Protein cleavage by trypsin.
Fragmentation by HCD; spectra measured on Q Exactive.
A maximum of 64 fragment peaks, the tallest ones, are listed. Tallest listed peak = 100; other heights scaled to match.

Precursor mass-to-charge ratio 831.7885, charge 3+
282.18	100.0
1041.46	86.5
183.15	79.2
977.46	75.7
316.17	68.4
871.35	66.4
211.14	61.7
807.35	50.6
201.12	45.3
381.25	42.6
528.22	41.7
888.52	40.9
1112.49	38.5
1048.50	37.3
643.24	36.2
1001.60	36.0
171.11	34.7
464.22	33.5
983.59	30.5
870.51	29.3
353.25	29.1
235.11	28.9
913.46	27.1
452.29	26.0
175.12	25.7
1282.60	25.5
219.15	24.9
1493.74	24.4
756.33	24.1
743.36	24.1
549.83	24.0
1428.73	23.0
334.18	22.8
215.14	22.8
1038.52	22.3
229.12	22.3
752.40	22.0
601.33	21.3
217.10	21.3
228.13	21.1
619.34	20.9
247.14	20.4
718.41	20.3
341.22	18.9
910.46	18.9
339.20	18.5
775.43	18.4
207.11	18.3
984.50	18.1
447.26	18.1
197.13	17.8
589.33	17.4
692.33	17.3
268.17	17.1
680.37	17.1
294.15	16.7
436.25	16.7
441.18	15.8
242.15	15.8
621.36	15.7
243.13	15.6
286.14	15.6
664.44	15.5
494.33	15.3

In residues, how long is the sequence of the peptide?
The peptide is 24 residues long.

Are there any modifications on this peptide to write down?
Yes, report oxidation on M22 and oxidation on M23.

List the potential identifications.
FSVLTAVGLLPIAVAGIDIDSM[+15.9949]M[+15.9949]K, firm

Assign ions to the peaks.
a2 (207.11); b2-H2O (217.10); internal AVG (228.13); b2 (235.11); internal AVA (242.15); internal PIA (282.18); internal GID (286.14); y2 (294.15); b3-H2O (316.17); b3 (334.18); internal AVGL (341.22); internal GLLP (381.25); y3 (441.18); b4 (447.26); internal PIAVA (452.29); y4-CH4SO (464.22); y4 (528.22); b6-H2O (601.33); b6 (619.34); y5 (643.24); y6-CH4SO (692.33); b7 (718.41); y6 (756.33); b8 (775.43); y7-CH4SO (807.35); b9-H2O (870.51); y7 (871.35); b9 (888.52); y9-CH4SO (977.46); b10-H2O (983.59); b10 (1001.60); y9 (1041.46); y10-CH4SO (1048.50); y10 (1112.49); y12 (1282.60); y14-CH4SO (1428.73)